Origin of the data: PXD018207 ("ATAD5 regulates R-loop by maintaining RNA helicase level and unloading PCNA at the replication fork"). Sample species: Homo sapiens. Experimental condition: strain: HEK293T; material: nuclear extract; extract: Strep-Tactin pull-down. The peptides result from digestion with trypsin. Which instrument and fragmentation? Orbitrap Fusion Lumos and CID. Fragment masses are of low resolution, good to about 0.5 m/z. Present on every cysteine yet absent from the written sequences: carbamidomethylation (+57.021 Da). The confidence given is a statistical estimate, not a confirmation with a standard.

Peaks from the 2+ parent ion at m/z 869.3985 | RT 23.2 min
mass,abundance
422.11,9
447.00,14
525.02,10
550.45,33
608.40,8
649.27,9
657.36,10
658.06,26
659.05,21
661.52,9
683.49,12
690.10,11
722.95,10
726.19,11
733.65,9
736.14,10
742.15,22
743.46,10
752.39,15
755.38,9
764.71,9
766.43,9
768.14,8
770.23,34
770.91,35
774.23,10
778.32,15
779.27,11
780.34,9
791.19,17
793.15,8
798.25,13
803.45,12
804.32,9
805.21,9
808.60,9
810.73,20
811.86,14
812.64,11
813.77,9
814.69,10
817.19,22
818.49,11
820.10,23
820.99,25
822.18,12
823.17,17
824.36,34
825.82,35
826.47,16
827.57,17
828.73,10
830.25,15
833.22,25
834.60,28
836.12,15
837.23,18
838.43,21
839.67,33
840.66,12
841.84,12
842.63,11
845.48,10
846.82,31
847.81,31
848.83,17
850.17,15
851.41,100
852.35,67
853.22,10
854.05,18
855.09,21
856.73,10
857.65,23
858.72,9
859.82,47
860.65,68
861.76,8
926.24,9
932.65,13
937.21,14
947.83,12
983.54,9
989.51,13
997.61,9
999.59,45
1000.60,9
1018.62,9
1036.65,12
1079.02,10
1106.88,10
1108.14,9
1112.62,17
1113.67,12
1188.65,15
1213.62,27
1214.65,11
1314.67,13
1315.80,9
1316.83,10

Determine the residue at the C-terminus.
R, arginine.

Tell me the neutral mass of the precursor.
The calculation (m/z − 1.00728) × 2 returns 1736.782 Da.

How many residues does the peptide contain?
A total of 16 residues.

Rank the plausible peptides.
PTGPATTICSSDKSCR (99%)

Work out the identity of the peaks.
550.45 [y4] | 608.40 [b7-H2O] | 752.39 [y6] | 839.67 [y7] | 840.66 [y7 iso1] | 860.65 [parent-H2O++] | 999.59 [y8] | 1000.60 [y8 iso1] | 1112.62 [y9] | 1113.67 [y9 iso1] | 1188.65 [b12] | 1213.62 [y10] | 1214.65 [y10 iso1] | 1314.67 [y11] | 1315.80 [y11 iso1] | 1316.83 [b13]

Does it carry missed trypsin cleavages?
1, located after K13.